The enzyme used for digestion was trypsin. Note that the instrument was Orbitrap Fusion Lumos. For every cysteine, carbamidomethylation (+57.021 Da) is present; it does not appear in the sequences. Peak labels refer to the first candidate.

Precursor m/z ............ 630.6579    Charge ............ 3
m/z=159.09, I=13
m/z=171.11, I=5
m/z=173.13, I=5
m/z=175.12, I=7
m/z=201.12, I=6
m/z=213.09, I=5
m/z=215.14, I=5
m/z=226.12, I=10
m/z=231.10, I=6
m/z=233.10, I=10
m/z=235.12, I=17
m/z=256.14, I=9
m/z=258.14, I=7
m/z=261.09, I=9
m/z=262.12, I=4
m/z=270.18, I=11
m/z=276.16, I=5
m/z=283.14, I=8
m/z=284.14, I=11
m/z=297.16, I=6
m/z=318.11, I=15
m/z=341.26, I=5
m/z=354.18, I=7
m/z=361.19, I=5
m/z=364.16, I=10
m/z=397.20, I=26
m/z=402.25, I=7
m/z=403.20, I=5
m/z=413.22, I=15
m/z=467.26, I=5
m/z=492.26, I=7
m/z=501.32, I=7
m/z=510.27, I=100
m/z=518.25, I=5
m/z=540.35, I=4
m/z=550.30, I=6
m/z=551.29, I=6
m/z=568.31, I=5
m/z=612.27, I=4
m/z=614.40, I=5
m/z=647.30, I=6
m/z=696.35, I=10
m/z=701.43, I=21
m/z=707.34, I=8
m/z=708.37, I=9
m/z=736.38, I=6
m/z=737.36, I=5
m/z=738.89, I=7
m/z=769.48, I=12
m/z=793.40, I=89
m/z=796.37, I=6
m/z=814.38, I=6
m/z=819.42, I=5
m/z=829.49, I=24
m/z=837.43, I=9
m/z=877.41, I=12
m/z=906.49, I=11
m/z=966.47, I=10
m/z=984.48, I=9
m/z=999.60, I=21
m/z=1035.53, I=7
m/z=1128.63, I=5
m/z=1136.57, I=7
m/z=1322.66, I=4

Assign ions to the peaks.
159.09  immonium W
171.11  b2
213.09  int TE-H2O
226.12  int PQ
231.10  int TE
235.12  int PH
256.14  int PW-CO
258.14  y2-H2O
276.16  y2
283.14  int GPQ
284.14  int PW
297.16  int PQA
354.18  int GPQA
364.16  int PHE
397.20  y6 2+
413.22  y3
467.26  b5
492.26  y4-H2O
510.27  y4
518.25  int PWPH
550.30  b6-H2O
551.29  b6-NH3
568.31  b6
647.30  int PWPHE
696.35  y5
736.38  b7-H2O
737.36  b7-NH3
793.40  y6
837.43  b8-H2O
906.49  y7
966.47  b9-H2O
984.48  b9
1035.53  y8
1136.57  y9
1322.66  y10

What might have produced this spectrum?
{"LGPQATWTELPWPHEK": "99%"}

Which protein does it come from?
Hemopexin (HPX, A0A6J2C3G1), residues 388 to 403.

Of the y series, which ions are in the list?
y2, y3, y4, y5, y6, y7, y8, y9 and y10.

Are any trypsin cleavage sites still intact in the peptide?
It has none.